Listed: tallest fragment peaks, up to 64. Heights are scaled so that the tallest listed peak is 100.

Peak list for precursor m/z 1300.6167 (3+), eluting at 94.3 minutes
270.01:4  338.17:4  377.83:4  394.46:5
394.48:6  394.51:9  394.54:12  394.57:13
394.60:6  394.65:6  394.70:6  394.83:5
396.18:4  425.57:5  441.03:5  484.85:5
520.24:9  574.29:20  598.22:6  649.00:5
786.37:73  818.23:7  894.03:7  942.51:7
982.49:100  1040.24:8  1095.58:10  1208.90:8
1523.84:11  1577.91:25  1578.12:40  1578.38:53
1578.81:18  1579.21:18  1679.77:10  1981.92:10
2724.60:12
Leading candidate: DYQLVDIKDGFLSLMGEDLNM(ox)FEDIPVPDNEVGR (35%); or DYQLVDIKDGFLSLM(ox)GEDLNMFEDIPVPDNEVGR (25%)
Same sequence; the site is what is uncertain.
Peaks accounted for, taking the likeliest candidate:
- y5, 574.29
- y7, 786.37
- y9, 982.49
- y10, 1095.58
- b4, 520.24

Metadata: The sample was obtained from Schistosoma mansoni. The sample: material: esophageal fragment; time: adult, 45 days after mouse infection. Proteins were proteolysed with trypsin.